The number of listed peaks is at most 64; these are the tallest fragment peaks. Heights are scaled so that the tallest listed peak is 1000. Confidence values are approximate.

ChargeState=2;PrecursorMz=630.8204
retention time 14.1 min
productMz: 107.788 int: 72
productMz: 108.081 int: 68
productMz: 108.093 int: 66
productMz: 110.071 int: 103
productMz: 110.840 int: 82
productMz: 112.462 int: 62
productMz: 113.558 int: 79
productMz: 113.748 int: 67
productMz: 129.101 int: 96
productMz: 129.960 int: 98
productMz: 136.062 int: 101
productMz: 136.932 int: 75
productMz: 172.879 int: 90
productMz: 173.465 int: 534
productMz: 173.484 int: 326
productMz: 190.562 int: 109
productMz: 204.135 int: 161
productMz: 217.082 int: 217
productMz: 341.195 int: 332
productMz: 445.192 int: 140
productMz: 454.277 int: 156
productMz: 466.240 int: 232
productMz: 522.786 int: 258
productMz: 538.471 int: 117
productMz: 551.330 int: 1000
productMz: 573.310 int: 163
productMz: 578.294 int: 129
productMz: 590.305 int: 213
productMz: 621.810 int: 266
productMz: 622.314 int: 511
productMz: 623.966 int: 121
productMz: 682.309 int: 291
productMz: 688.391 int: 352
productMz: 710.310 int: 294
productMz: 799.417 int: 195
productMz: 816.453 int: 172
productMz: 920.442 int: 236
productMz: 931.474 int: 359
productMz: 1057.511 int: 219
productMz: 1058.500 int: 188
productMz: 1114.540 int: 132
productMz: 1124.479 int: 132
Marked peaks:
- y2, 204.135
- y3, 341.195
- y4, 454.277
- y5, 551.330
- y6, 688.391
- y7, 816.453
- y8, 931.474
- y8²⁺, 466.240
- y9²⁺, 522.786
- y10²⁺, 573.310
- b2, 217.082
- b4, 445.192
- b6, 710.310
- b8, 920.442
- b9, 1057.511
- b10, 1114.540
- y1-H2O, 129.101
- y7-NH3, 799.417
- p-H2O²⁺, 621.810
- p-NH3²⁺, 622.314
- H immonium, 110.071
Rank 1: DTLDQHPIHGK - very strong
PTMs: none | Molecular formula: C54H85N17O18 | Monoisotopic mass: 1259.6258 Da | Precursor error: +0.3 ppm | Bond coverage: 10 of 10 | From protein: Pyridoxal reductase (SJAG_01543, B6JY84) | Protein's organism: Schizosaccharomyces japonicus

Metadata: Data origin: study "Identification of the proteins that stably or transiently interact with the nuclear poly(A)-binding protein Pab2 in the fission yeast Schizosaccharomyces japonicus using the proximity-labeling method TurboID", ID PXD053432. This sample is of Schizosaccharomyces japonicus origin. Sample details: material: vegetative cells; genotype: parental strain (untagged); treatment: no bait (parental control); extract: streptavidin enrichment of biotinylated proteins. Cleavage enzyme: trypsin. Instrument used: Orbitrap Fusion. Fragmentation used: HCD.